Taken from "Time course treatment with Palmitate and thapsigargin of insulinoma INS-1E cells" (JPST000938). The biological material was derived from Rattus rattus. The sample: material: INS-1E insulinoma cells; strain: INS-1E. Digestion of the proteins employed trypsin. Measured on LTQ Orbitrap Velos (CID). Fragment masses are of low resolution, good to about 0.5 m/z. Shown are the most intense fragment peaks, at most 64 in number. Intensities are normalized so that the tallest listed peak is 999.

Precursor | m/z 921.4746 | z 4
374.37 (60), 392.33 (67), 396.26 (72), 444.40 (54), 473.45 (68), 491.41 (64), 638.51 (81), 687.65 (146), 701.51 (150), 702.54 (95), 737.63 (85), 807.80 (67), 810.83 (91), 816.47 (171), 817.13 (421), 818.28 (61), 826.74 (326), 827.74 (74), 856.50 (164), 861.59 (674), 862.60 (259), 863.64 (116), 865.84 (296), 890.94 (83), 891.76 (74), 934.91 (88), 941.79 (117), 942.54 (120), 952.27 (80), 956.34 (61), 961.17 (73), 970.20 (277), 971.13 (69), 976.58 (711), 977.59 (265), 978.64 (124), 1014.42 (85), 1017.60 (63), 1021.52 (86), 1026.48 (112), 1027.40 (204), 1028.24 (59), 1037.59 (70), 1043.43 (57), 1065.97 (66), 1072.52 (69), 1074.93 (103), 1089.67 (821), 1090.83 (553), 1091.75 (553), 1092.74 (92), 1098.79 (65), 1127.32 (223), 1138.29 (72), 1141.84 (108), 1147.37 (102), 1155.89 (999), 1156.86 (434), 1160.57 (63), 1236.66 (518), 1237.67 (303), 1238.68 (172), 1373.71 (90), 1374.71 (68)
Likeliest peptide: [+304.2054]-SVFVGNLPYRVDESALEEHFLDC[+57.0215]GSIVAVR
Posterior probability: 99%
Modifications: an iTRAQ 8-plex tag on the N-terminus and carbamidomethylation on C23
Molecular formula: C157[13C]7H256N43[15N]O50S
Calculated mass: 3681.8768 Da
Intensity explained: 64%
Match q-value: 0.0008
Precursor neutral mass: 3681.869 Da
Order not shown by the fragments: G5-L7, P8-D12, G24-I26, V27-R30
Peak identities:
b1 392.33
y4 444.40
b2-H2O 473.45
b2 491.41
b3 638.51
y12^2+ 687.65
y7 701.51
b4 737.63
y14^2+ or b19^3+ 816.47
b12^2+ 826.74
y8 861.59
y8 M+1 862.60
b20^3+ 865.84
b13^2+ 890.94
b14^2+ 934.91
b22^3+ 941.79
y17^2+ 952.27
b15-H2O^2+ 961.17
b15^2+ 970.20
y9 976.58
y9 M+1 977.59
b16-H2O^2+ 1017.60
b7 1021.52
b16^2+ 1026.48
y10 1089.67
y10 M+1 1090.83
b18^2+ 1155.89
y11 1236.66
y11 M+1 1237.67
y12 1373.71
y12 M+1 1374.71